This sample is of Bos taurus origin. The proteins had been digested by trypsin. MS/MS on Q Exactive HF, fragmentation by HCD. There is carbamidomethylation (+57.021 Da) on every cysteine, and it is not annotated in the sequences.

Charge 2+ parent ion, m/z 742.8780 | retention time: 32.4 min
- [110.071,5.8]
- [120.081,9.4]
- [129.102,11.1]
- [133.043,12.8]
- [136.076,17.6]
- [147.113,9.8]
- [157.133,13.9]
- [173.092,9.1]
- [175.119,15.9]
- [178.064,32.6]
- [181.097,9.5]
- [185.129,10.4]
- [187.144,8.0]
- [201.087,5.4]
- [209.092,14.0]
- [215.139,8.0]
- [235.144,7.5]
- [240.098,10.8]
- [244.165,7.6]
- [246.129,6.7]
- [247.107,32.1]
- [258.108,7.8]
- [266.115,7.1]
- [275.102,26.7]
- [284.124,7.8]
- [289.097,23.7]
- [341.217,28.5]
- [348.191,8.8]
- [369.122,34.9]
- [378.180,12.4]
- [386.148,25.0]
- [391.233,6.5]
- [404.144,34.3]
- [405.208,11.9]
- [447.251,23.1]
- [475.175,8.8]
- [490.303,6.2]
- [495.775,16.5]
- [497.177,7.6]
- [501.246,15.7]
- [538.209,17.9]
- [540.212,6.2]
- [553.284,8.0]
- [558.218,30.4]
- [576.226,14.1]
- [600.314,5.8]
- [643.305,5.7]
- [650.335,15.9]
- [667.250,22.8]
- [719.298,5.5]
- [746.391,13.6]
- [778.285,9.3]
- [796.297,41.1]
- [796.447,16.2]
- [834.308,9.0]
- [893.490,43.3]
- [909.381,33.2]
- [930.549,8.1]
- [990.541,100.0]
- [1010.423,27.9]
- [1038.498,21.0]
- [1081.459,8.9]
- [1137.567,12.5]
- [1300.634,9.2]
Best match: AIYVEYGYHITR, fairly confident
Theoretical neutral mass: 1483.7460 Da; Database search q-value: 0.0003; Protein: PGM2 protein (PGM2, A6QQ11); Location: 482-493; Organism: Bos taurus; Measured neutral mass: 1483.741 Da; Order not shown by the fragments: A1-I2, E5-Y6, G7-T11
Marked peaks: 110.071 is immonium H; 136.076 is immonium Y; 157.133 is a2; 175.119 is y1; 185.129 is b2; 348.191 is b3; 746.391 is y6; 1038.498 is y8; 1137.567 is y9; 1300.634 is y10